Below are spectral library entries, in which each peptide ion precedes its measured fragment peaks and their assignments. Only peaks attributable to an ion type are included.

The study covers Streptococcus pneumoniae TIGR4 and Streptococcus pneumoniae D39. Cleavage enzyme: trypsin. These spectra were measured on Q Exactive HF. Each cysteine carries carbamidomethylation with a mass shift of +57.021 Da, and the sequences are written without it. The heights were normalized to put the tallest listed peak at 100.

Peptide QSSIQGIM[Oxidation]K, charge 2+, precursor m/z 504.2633
m/z=86.10, i=100, label=immonium L/I
m/z=101.07, i=36, label=a1
m/z=129.10, i=39, label=y1-H2O
m/z=130.09, i=14, label=y1-NH3
m/z=147.11, i=36, label=y1
m/z=188.10, i=19, label=a2
m/z=198.09, i=17, label=b2-H2O
m/z=199.07, i=10, label=b2-NH3
m/z=216.10, i=18, label=b2
m/z=230.15, i=26, label=y2-CH4SO
m/z=277.13, i=10, label=y2-NH3
m/z=285.12, i=10, label=b3-H2O
m/z=294.15, i=56, label=y2
m/z=400.25, i=42, label=y4-CH4SO
m/z=464.25, i=46, label=y4
m/z=526.26, i=14, label=b5-H2O
m/z=528.31, i=20, label=y5-CH4SO
m/z=575.29, i=29, label=y5-NH3
m/z=583.28, i=26, label=b6-H2O
m/z=584.27, i=10, label=b6-NH3
m/z=592.31, i=12, label=y5
m/z=728.43, i=11, label=y7-CH4SO
Match probability: 0.99

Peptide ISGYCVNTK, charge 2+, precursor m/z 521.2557
m/z=84.08, i=3, label=immonium K-NH3
m/z=86.10, i=100, label=immonium L/I
m/z=129.10, i=5, label=y1-H2O
m/z=136.07, i=12, label=immonium Y
m/z=147.11, i=2, label=y1
m/z=173.13, i=22, label=a2
m/z=201.12, i=12, label=b2
m/z=216.10, i=2, label=internal NT
m/z=240.14, i=4, label=b3-H2O
m/z=248.16, i=5, label=y2
m/z=260.11, i=3, label=internal CV
m/z=308.12, i=3, label=internal SGY
m/z=345.18, i=7, label=y3-NH3
m/z=362.20, i=16, label=y3
m/z=374.15, i=3, label=internal CVN
m/z=461.27, i=8, label=y4
m/z=621.30, i=12, label=y5
m/z=841.38, i=7, label=y7
m/z=928.41, i=8, label=y8
Match probability: 0.99